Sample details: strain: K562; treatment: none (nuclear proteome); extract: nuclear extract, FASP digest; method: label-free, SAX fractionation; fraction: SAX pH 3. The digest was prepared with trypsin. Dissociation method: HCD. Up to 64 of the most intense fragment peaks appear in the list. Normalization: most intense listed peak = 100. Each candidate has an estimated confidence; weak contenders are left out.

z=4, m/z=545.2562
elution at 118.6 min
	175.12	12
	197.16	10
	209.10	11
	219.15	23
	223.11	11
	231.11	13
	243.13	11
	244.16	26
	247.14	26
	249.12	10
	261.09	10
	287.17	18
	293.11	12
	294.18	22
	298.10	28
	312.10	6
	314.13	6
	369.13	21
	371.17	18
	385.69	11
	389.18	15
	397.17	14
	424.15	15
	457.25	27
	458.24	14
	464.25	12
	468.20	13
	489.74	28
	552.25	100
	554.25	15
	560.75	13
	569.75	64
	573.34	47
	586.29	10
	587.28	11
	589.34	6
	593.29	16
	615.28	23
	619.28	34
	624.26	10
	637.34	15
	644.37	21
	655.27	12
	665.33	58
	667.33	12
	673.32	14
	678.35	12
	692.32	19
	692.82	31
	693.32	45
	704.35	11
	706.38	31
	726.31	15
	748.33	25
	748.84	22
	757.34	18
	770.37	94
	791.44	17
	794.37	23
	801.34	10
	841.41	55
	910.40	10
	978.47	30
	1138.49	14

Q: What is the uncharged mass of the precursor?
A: M = (m/z − 1.00728) × 4 = 2176.996 Da.

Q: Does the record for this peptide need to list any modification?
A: Yes. Modification(s): carbamidomethylation on C9.

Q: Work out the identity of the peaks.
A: 209.10 int HA | 219.15 int FV-28 | 243.13 int LE | 247.14 int FV | 261.09 int ME | 293.11 int EY | 294.18 y2 | 298.10 int C[+57.0215]H | 314.13 int PSE | 369.13 int C[+57.0215]HA | 371.17 b3-18 | 385.69 y6(2+) | 389.18 b3 | 397.17 int VC[+57.0215]H | 424.15 int MEY | 457.25 y3 | 468.20 int VC[+57.0215]HA | 489.74 y8(2+) | 552.25 b4 | 560.75 y9-18(2+) | 569.75 y9(2+) | 586.29 y4 | 619.28 y10(2+) | 624.26 int PSEYF | 637.34 a5 | 665.33 b5 | 673.32 y5 | 692.82 y11(2+) | 693.32 y11(2+)+i | 748.33 y12-18(2+) | 757.34 y12(2+) | 770.37 y6 | 794.37 b6 | 841.41 y7 | 978.47 y8 | 1138.49 y9

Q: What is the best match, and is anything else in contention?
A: {"KMEYLEFVC[+57.0215]HAPSEYFK": "secure"}